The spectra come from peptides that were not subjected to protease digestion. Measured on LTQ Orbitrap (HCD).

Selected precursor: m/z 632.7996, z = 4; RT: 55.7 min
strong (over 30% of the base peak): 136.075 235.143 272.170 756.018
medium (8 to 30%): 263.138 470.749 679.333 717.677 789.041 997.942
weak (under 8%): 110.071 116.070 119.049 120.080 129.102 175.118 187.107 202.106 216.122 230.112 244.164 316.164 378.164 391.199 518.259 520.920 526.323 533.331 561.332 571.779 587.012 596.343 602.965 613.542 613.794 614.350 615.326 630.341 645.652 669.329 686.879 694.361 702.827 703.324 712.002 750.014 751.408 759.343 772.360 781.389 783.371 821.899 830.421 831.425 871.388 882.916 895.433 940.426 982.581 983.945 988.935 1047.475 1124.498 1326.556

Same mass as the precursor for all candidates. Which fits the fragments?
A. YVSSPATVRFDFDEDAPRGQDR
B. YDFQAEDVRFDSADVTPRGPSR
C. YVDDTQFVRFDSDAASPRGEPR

Best fit: C

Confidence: near certain, 99%
Interpreted peaks: y1 175.118, y2 272.170, y9^2 470.749, y11^2 571.779, y13^2 702.827, y14^3 520.920, y16^3 602.965, y17^3 645.652, y18^3 679.333, y19^3 717.677, y20^3 756.018, y21^3 789.041, b2 263.138, b3 378.164, y6-17 694.361, y7-17 781.389, y7-17^2 391.199, y14-17^2 772.360, y15-17^2 821.899, y16-17^2 895.433, a2 235.143, TQ internal 230.112, immonium F 120.080, immonium Y 136.075, y13^2 iso1 703.324